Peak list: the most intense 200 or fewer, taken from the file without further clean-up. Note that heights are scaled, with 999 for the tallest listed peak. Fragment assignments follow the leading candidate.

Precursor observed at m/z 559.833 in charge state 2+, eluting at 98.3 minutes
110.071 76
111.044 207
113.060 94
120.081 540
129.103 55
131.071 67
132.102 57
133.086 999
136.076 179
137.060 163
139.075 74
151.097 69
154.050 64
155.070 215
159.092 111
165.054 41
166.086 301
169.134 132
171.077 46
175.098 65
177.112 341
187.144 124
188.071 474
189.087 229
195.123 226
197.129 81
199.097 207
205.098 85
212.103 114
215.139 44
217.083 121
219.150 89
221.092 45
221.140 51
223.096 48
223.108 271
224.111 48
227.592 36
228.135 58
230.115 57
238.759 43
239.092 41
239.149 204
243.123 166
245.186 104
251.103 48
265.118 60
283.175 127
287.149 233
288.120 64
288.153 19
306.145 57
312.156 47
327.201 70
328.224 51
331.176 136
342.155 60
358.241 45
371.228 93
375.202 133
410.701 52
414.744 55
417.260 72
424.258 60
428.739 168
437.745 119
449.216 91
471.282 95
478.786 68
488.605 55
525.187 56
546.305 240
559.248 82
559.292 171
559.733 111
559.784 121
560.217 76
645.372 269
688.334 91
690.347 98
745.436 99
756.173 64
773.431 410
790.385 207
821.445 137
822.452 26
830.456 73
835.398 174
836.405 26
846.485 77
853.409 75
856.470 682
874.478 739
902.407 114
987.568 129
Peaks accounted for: 132.102 is y1+ | 245.186 is y2+ | 417.260 is b3+ | 546.305 is b4+ | 645.372 is b5+ | 773.431 is b6+ | 874.478 is b7+ | 437.745 is b7++ | 987.568 is b8+ | 328.224 is y3-H2O+ | 287.149 is b2-NH3+ | 856.470 is b7-H2O+ | 428.739 is b7-H2O++ | 745.436 is a6+ | 846.485 is a7+ | 120.081 is immonium F | 288.153 is b2-NH3+ 13C
Potential peptides:
1) RFIEVQTLL | 99%
Chemical formula: C52H87N13O14; Cleavages seen: 6 of 8; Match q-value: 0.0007; Stretches of unproven order: R1-I3

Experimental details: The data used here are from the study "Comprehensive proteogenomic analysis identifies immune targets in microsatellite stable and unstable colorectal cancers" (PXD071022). The specimen is from Homo sapiens. Experimental condition: material: primary tumor tissue (sigmoid colon); clinical group: colon adenocarcinoma; extract: HLA class I peptides (W6/32 immunoprecipitation). The peptides under study were measured in the absence of a protease digestion step. Analysis was carried out on Orbitrap Ascend.